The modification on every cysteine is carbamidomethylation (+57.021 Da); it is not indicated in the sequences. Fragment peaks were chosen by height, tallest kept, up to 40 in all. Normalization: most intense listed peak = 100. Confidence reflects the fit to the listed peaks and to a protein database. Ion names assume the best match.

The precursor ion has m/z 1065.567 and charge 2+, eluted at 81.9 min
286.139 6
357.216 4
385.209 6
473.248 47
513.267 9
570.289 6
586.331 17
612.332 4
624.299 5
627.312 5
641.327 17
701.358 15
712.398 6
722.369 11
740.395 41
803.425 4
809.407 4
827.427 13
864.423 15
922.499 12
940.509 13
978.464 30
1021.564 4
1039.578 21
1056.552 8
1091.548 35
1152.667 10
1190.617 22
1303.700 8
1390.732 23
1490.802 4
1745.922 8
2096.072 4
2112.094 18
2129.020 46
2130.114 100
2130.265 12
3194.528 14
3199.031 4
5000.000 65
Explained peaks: 2130.114 is precursor; 473.248 is y4; 740.395 is b7; 1091.548 is y9; 978.464 is y8; 1390.732 is y12; 1190.617 is y10; 1039.578 is b10; 641.327 is b6; 586.331 is y5; 864.423 is y7; 701.358 is y6; 940.509 is b9; 827.427 is b8; 922.499 is b9-H2O; 1152.667 is b11; 513.267 is b5; 1303.700 is y11; 1745.922 is y15; 1056.552 is precursor-H2O^2; 385.209 is b4; 286.139 is b3; 712.398 is a7; 624.299 is b6-NH3; 357.216 is a4; 1021.564 is b10-H2O
Interpretation: GIDVQQVSLVINYDLPNSR (0.99)
PTMs: none; Chemical formula: C93H152N26O31; Calculated mass: 2129.1117 Da; Share of listed intensity explained: 71%; Bonds covered: 13 of 18; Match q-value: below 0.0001; Observed mass: 2129.119 Da; Stretches of unproven order: G1-D3, P16-R19

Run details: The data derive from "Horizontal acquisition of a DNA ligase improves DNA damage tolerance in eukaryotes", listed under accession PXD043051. The sample material stems from Adineta vaga. Recorded for this sample: material: whole animal soluble protein extract. The digestion used trypsin. Instrument used: timsTOF Pro.